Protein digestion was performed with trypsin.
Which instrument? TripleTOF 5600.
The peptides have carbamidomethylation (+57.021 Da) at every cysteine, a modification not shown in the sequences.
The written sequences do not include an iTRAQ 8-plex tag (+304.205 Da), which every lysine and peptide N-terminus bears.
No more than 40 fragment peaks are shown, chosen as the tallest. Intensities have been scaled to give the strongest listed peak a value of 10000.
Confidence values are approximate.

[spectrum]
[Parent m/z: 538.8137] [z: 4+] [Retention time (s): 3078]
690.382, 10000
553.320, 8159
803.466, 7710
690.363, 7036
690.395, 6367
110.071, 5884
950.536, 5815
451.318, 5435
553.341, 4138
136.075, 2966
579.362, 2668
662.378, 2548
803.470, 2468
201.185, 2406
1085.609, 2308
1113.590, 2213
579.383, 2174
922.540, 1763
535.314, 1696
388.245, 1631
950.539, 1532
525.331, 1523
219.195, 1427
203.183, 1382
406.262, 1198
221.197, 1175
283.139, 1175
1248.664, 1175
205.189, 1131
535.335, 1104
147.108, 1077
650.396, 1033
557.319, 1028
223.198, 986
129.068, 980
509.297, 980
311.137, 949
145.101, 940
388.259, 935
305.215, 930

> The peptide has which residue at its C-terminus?
K (lysine).

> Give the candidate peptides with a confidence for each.
1) TFHIFYYLIAGAK, probability 99%

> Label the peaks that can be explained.
690.382: b3, 553.320: b2, 110.071: immonium H, 451.318: y1, 136.075: immonium Y, 803.470: b4, 1085.609: a6, 1113.590: b6, 579.383: y3, 922.540: a5, 535.314: b2-H2O, 950.539: b5, 525.331: a2, 406.262: b1, 311.137: internal FY, 305.215: intact tag

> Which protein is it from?
Myosin heavy chain 11 (MYH11, A0ABI7XLU1), residues 287 to 299.

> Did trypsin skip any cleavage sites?
Zero missed sites.

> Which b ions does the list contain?
b1, b2, b3, b4, b5 and b6.